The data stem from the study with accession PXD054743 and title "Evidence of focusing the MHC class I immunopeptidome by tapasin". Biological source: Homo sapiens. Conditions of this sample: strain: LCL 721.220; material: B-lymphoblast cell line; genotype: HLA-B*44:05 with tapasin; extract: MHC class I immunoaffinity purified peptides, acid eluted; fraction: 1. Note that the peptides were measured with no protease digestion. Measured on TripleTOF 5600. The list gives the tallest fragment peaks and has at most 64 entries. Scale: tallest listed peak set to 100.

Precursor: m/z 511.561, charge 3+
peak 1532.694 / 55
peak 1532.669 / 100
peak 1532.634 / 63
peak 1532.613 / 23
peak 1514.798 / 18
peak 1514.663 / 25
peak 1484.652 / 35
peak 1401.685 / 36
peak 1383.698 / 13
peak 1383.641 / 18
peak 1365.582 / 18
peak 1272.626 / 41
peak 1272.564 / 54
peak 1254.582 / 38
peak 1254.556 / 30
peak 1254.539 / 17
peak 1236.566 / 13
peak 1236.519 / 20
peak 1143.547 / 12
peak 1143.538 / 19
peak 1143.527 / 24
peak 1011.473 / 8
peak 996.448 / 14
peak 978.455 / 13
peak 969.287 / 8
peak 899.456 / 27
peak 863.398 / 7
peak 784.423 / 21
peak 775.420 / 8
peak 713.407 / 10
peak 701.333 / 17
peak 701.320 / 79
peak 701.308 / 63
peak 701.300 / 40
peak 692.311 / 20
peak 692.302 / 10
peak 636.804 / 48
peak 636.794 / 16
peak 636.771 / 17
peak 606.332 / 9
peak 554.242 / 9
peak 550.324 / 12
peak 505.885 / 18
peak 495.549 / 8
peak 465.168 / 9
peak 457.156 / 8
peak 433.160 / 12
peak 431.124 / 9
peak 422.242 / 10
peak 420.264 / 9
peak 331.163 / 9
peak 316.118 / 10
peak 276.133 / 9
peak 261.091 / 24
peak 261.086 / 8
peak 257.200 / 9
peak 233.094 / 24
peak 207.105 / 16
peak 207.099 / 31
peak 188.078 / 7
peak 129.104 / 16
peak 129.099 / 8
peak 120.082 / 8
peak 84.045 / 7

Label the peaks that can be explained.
[(422.242, "y_3"), (550.324, "y_4"), (713.407, "y_5"), (784.423, "y_6"), (899.456, "y_7"), (1143.527, "y_9"), (1272.564, "y_10"), (636.794, "y_10++"), (701.308, "y_11++"), (261.091, "b_2"), (276.133, "y_2-H2O"), (1011.473, "y_8-NH3"), (1254.556, "y_10-H2O"), (692.311, "y_11-H2O++"), (233.094, "a_2"), (505.885, "parent-NH3+++"), (84.045, "immonium E-H2O"), (120.082, "immonium F")]

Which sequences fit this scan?
MEEDEDAYKKQF (confidence 99%)

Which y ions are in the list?
y3, y4, y5, y6, y7, y9, y10 and y11.

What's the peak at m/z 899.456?
m/z 899.456 is identified as y_7, representing the last 7 residues (DAYKKQF), charge 1+.

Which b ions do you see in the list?
b2.

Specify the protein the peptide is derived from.
Large ribosomal subunit protein uL18 (RPL5, P46777), residues 212 to 223.